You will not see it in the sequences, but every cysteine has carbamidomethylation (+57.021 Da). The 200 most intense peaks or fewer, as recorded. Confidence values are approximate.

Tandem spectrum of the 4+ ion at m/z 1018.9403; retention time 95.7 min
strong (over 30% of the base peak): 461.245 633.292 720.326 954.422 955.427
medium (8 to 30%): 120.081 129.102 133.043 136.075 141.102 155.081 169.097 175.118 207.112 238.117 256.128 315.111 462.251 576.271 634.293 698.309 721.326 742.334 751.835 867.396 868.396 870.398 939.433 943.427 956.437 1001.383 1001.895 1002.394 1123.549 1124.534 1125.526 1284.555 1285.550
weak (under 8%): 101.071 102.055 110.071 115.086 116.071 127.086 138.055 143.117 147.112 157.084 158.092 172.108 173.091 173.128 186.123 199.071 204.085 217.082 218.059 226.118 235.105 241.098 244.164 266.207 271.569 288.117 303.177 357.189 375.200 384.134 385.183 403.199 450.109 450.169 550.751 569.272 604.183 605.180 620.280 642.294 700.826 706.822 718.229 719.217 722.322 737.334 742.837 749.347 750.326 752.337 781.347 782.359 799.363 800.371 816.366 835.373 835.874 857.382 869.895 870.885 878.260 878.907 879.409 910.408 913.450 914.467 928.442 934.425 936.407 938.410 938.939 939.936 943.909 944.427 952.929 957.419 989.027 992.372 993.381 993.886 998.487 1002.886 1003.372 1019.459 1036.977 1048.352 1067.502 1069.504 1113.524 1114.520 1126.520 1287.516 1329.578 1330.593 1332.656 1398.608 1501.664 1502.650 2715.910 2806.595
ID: EAPRDETKADTDTAPASFPAPGCCENCGISFSGDGTQR
Estimated probability: 0.98
Precursor mass error: +1.3 ppm; Share of listed intensity explained: 71%; Protein's organism: Homo sapiens
Labelled peaks: immonium Q at 101.071 | a1+ at 102.055 | immonium F at 120.081 | int PG-CO at 127.086 | immonium C(cam) at 133.043 | int AP-CO at 141.102 | int PG at 155.081 | y1-NH3+ at 158.092 | int AP at 169.097 | a2+ at 173.091 | y1+ at 175.118 | int DT-H2O at 199.071 | int SF-CO at 207.112 | int DT at 217.082 | int GC at 218.059 | int APG at 226.118 | int SF at 235.105 | int PAS-H2O at 238.117 | int PAS at 256.128 | int ADT at 288.117 | y2+ at 303.177 | int PGC at 315.111 | int PASF at 403.199 | int CCE at 450.109 | y4+ at 461.245 | y4+ 13C at 462.251 | b5+ at 569.272 | y5+ at 576.271 | int PGCCE at 604.183 | y6+ at 633.292 | y6+ 13C at 634.293 | b6+ at 698.309 | b13-H2O++ at 706.822 | int PGCCEN at 718.229 | y7+ at 720.326 | y7+ 13C at 721.326 | b14-H2O++ at 742.334 | b14-H2O++ 13C at 742.837 | b7-H2O+ at 781.347 | b7+ at 799.363 | b7+ 13C at 800.371 | b16++ at 835.373 | b16++ 13C at 835.874 | y8+ at 867.396 | y8+ 13C at 868.396 | b17-H2O++ at 869.895 | b17-NH3++ at 870.398 | b17++ at 878.907 | b17++ 13C at 879.409 | b8-NH3+ at 910.408 | y9-H2O+ at 936.407 | b18-H2O++ at 943.427 | b18-NH3++ at 943.909 | y9+ at 954.422 | y9+ 13C at 955.427 | y9+ 13C2 at 956.437 | y18-H2O++ at 992.372 | b9+ at 998.487 | y18++ at 1001.383 | y10+ at 1067.502 | b10+ at 1113.524 | b10+ 13C at 1114.520 | y11+ at 1124.534 | y12+ at 1284.555 | y12+ 13C at 1285.550 | b12+ at 1329.578 | y13+ at 1398.608 | b14+ at 1501.664

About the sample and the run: The sample analysed here came from Homo sapiens. Sample conditions: material: peripheral blood mononuclear cells; treatment: inflammatory stimulation; extract: nuclear proteins; method: Q Exactive LC-MS/MS. Cleaved with trypsin. Fragment ions were generated by HCD.